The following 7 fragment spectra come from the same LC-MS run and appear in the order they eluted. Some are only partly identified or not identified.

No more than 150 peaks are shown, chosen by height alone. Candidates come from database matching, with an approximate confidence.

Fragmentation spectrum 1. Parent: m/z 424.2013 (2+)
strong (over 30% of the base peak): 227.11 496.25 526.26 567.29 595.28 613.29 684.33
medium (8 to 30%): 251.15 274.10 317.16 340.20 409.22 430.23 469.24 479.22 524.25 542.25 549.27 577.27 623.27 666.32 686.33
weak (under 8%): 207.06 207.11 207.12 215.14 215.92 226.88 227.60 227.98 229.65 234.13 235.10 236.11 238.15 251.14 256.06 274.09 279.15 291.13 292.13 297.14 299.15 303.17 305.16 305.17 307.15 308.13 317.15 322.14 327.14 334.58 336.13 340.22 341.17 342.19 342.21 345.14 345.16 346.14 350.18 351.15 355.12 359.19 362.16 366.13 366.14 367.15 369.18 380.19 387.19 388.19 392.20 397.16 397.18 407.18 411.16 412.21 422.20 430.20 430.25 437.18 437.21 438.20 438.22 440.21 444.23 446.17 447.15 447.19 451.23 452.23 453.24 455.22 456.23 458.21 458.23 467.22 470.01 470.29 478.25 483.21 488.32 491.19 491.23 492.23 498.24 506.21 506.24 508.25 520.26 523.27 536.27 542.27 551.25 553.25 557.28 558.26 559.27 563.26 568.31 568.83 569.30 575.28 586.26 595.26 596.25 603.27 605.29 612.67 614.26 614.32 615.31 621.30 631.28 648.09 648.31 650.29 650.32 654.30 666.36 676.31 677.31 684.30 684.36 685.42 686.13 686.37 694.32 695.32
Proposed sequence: YASGELHA
P(correct): 99%
Assignments:
  207.11 a2
  227.11 y2
  251.15 internal LH
  274.10 internal SGE
  307.15 y6^2
  322.14 b3
  340.20 y3
  380.19 internal ELH
  387.19 internal SGEL
  437.21 internal GELH
  438.22 internal GELH 13C
  451.23 y4-H2O
  469.24 y4
  508.25 y5-H2O
  526.26 y5
  595.28 y6-H2O
  603.27 b6-H2O
  613.29 y6
  621.30 b6
  666.32 y7-H2O
  684.33 y7

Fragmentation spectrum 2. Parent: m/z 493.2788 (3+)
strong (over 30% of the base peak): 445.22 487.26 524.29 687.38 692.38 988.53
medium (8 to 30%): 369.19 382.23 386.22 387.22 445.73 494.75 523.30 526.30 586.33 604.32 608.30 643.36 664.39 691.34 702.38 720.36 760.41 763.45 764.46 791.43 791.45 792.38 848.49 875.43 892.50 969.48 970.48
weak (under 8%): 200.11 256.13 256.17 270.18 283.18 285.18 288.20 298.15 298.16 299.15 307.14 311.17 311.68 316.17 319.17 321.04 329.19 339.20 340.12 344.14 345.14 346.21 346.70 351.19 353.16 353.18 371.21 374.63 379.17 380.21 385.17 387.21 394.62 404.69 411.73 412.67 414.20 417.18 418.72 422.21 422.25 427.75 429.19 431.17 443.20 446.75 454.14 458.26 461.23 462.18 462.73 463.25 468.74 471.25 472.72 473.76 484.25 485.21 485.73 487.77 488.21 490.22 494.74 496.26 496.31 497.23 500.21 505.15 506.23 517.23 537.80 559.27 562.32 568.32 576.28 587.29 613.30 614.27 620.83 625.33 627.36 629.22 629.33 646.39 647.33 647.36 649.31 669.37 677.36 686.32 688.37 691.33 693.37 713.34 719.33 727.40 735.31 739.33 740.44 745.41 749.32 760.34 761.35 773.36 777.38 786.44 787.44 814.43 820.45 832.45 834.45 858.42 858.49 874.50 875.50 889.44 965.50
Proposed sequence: RPAQAPAVTVTAGT[Dehydrated]R
P(correct): 35%
Assignments:
  298.15 y3-NH3
  311.17 b6^2
  339.20 internal APAV
  346.70 b7^2
  369.19 y4-NH3
  386.22 y4
  446.75 b9^2
  487.26 y5
  487.77 b10-NH3^2
  524.29 b5
  537.80 b11-H2O^2
  568.32 y6-H2O
  586.33 y6
  604.32 b6-NH3
  643.36 b14-H2O^2
  664.39 a7
  669.37 y7-H2O
  687.38 y7
  692.38 b7
  763.45 a8
  764.46 a8 13C
  786.44 y8
  787.44 y8 13C
  791.45 b8
  874.50 b9-H2O
  875.50 b9-H2O 13C
  892.50 b9

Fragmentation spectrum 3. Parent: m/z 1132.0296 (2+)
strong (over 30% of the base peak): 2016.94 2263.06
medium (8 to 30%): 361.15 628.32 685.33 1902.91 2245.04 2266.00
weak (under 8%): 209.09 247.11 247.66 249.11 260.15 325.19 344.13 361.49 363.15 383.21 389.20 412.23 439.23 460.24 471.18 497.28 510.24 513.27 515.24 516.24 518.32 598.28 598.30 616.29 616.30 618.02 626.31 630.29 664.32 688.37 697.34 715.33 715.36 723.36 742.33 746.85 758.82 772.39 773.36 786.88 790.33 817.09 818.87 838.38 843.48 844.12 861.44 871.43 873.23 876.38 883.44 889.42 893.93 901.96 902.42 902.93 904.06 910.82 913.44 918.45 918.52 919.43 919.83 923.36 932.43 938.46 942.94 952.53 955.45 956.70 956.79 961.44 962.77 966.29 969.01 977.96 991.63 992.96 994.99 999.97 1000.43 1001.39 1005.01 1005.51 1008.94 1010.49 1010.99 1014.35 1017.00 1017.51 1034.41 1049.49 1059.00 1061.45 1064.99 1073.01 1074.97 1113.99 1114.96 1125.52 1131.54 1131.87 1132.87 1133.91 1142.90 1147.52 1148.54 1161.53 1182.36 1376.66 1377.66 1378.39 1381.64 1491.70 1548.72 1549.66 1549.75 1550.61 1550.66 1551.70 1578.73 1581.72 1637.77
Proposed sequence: AAVTGDTVGDPYKDTSGPAVNPM
P(correct): 99%
Assignments:
  247.11 y2
  325.19 b4-H2O
  344.13 y3-NH3
  361.15 y3
  515.24 b6
  598.28 b7-H2O
  616.30 b7
  628.32 y6
  685.33 y7
  697.34 b8-H2O
  715.36 b8
  772.39 b9
  902.42 b19^2
  902.93 b19^2 13C
  932.43 y18^2
  942.94 b20-H2O^2
  999.97 b21-H2O^2
  1147.52 b12
  1376.66 y13
  1377.66 y13 13C
  1491.70 b15
  1548.72 y15
  1578.73 b16
  1902.91 b20
  2016.94 b21
  2263.06 prec

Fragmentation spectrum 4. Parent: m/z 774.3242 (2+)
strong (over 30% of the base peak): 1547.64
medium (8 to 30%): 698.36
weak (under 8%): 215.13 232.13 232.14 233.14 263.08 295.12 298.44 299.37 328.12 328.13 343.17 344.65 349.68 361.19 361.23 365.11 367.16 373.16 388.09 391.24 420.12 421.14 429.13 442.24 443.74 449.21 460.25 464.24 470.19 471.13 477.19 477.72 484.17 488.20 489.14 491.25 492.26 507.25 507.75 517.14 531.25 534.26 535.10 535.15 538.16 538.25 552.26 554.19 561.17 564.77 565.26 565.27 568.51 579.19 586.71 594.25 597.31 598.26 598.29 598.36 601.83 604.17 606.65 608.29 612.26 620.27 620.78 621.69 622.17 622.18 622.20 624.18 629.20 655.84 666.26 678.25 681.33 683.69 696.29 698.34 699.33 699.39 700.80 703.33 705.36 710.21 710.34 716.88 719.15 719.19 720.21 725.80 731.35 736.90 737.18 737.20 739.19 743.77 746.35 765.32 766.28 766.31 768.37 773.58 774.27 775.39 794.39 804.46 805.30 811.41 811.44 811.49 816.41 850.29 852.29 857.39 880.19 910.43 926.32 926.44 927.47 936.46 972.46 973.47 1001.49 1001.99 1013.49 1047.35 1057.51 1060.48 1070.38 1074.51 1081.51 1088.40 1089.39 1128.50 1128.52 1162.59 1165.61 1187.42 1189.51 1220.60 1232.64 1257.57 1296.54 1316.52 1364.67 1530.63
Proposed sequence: C[Pyro-carbamidomethyl]FEDSDITHVEGR
P(correct): 75%
Assignments:
  232.14 y2
  343.17 y3-H2O
  349.68 y6^2
  361.19 y3
  420.12 b3
  442.24 y4-H2O
  460.25 y4
  507.25 y9^2
  507.75 y9^2 13C
  517.14 b4-H2O
  535.15 b4
  564.77 y10^2
  565.27 y10^2 13C
  597.31 y5
  604.17 b5-H2O
  620.27 y11-H2O^2
  620.78 y11-NH3^2
  622.18 b5
  681.33 y6-NH3
  698.36 y6
  719.19 b6-H2O
  737.20 b6
  765.32 prec-H2O^2
  811.44 y7
  850.29 b7
  1013.49 y9
  1070.38 b9-H2O
  1088.40 b9
  1128.52 y10
  1257.57 y11
  1316.52 b11
  1547.64 prec

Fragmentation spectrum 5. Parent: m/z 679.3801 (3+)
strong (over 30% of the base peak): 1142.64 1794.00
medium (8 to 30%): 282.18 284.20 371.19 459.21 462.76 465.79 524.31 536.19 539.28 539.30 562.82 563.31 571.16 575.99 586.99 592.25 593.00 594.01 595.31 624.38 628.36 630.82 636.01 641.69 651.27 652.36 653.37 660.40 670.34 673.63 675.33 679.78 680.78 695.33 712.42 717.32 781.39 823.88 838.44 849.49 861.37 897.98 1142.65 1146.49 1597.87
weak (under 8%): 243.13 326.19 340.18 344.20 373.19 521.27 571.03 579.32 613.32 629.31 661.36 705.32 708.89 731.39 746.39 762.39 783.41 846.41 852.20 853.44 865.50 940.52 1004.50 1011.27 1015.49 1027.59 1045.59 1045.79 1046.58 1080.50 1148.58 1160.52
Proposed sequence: LEPVSSPAIPN[Deamidated]GTLVIKDGK
P(correct): 50%
Assignments:
  243.13 b2
  282.18 internal PAI
  340.18 b3
  371.19 internal PVSS
  465.79 y9^2
  539.28 internal PVSSPA
  562.82 y11-H2O^2
  595.31 b6-H2O
  613.32 b6
  628.36 y12^2
  712.42 y14^2
  1027.59 y10-H2O
  1045.59 y10
  1142.64 y11
  1597.87 y16
  1794.00 y18

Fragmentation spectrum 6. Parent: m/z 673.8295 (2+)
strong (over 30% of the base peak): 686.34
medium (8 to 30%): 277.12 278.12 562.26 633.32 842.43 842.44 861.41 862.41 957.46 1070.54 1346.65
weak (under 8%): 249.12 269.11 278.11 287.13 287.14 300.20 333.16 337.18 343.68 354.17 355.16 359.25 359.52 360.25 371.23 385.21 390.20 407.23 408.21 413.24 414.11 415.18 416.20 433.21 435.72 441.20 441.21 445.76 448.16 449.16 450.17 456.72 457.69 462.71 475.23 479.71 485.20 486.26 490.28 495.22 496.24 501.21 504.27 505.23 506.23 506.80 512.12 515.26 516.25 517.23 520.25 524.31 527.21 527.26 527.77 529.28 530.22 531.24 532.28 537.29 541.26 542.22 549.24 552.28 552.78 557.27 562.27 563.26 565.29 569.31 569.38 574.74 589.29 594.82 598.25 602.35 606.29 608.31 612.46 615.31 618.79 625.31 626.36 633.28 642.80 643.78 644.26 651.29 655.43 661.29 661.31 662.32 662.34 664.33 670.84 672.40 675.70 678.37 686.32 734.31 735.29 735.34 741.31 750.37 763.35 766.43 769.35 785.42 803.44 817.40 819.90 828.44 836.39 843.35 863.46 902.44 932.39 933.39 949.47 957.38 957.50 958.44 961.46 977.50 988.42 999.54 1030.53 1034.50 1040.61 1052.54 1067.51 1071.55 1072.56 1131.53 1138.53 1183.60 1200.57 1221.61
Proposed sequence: FEIDGVPDDIAR
P(correct): 99%
Assignments:
  249.12 a2
  277.12 b2
  343.68 y6^2
  359.25 y3
  390.20 b3
  415.18 internal EIDG
  441.20 internal PDDI
  505.23 b4
  527.26 y10-NH3^2
  562.26 b5
  563.26 b5 13C
  589.29 y5
  633.32 a6
  661.31 b6
  686.34 y6
  785.42 y7
  842.44 y8
  957.46 y9
  988.42 b9
  1052.54 y10-H2O
  1070.54 y10
  1346.65 prec

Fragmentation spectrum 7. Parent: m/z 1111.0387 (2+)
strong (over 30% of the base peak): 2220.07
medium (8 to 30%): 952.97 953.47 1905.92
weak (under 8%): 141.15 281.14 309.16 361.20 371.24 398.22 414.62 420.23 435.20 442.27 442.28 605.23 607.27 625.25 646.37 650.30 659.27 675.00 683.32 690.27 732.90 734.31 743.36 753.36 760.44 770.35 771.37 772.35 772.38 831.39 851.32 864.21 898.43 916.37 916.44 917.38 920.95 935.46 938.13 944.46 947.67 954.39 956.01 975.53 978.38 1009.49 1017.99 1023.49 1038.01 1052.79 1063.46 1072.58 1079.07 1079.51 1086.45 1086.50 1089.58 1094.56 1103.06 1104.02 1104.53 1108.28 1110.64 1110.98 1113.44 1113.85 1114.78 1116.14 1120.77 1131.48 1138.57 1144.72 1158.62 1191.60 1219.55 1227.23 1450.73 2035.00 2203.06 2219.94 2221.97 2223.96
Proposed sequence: SVEPPNFGSM[Oxidation]SPTNIGFAPVR as its M+1 isotope
P(correct): 35%
Other candidates: SVEPPN[Deamidated]FGSM[Oxidation]SPTNIGFAPVR, 20%
Assignments (top candidate):
  371.24 y3
  442.28 y4
  607.27 b6-NH3
  646.37 y6
  753.36 b7-H2O
  771.37 b7
  772.38 b7 13C
  944.46 y18-NH3^2
  952.97 y18^2
  953.47 y18^2 13C
  1131.48 b11-H2O
  1158.62 y11
  2220.07 prec

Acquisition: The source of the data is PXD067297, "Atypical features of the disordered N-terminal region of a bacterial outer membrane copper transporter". Sample origin: Caulobacter vibrioides NA1000. Proteins were subjected to digestion with trypsin. Analysis was carried out on timsTOF Pro.